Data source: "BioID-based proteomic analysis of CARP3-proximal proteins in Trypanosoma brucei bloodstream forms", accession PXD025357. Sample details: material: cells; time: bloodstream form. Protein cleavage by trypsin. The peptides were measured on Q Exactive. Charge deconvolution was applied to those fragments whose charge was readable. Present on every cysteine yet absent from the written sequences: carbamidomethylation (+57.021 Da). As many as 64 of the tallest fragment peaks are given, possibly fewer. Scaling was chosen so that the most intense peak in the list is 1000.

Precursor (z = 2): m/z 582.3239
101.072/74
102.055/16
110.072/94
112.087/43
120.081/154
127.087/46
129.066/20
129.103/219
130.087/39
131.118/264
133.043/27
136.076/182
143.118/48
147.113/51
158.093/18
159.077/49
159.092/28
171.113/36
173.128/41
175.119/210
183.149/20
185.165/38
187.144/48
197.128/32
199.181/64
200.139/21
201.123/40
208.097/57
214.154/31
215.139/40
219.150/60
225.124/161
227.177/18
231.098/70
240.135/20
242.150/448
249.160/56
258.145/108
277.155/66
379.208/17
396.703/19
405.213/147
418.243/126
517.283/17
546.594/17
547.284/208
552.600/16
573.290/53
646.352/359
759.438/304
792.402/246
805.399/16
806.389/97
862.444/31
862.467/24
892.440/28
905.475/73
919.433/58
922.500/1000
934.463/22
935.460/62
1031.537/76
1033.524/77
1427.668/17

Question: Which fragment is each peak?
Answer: y1 at 175.12, y4 at 418.24, y5 at 547.28, y6 at 646.35, y7 at 759.44, y8 at 922.50, b2 at 242.15, b3 at 405.21, y1-NH3 at 158.09, y8-NH3 at 905.48, y9-NH3 at 1033.52, b2-NH3 at 225.12, a2 at 214.15, YL-CO internal at 249.16, YL internal at 277.16, imm(Q) at 101.07, imm(E) at 102.06, imm(R-NH3) at 112.09, imm(Y) at 136.08

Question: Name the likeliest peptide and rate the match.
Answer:
- LQYLVEATAR - very high, 99%

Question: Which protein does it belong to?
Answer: Eukaryotic translation initiation factor 3 subunit 8, putative (Tb10.6k15.2220, Q38AD5), residues 671 to 680.